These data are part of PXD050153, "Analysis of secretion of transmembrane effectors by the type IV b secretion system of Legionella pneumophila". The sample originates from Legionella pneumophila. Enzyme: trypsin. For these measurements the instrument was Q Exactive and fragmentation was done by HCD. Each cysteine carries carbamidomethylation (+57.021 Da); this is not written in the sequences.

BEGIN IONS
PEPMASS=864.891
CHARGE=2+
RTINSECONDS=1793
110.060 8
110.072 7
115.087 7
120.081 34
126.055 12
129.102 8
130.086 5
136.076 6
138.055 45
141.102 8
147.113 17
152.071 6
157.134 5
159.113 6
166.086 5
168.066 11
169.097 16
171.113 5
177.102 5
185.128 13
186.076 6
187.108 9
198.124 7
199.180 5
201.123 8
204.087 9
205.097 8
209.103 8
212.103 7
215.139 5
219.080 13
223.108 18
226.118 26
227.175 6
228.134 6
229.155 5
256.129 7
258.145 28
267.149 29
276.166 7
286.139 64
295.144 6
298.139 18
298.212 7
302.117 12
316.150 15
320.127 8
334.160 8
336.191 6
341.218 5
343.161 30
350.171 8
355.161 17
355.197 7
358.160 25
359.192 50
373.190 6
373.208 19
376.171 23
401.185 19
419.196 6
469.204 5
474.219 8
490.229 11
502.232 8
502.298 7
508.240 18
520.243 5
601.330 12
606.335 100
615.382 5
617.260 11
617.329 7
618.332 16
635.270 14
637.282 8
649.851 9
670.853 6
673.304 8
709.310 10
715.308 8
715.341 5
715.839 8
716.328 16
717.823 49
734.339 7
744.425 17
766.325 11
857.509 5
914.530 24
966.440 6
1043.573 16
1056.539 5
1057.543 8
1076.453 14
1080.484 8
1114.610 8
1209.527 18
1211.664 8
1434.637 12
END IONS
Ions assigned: {"147.113": "y1", "359.192": "y3", "474.219": "y4", "637.282": "y5", "766.325": "y6", "966.440": "y8", "1080.484": "y9", "1209.527": "y10", "1434.637": "y12", "717.823": "y12(2+)", "295.144": "b2", "129.102": "y1-H2O", "130.086": "y1-NH3", "709.310": "y12-NH3(2+)", "267.149": "a2", "355.161": "internal PQE", "373.190": "internal FPQ", "469.204": "internal PQEN", "502.232": "internal FPQE", "120.081": "imm F", "136.076": "imm Y"}
Peptide call: FFPQENSIEYDPDK
Confidence: 99%
Chemical formula: C79H109N17O27 | Calculated mass: 1727.7679 Da | Matched intensity: 24% | Backbone bonds with an ion: 9 of 13 | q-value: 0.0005 | Termini: one end was not made by the enzyme | Order not shown by the fragments: P3-Q4, S7-I8, P12-D13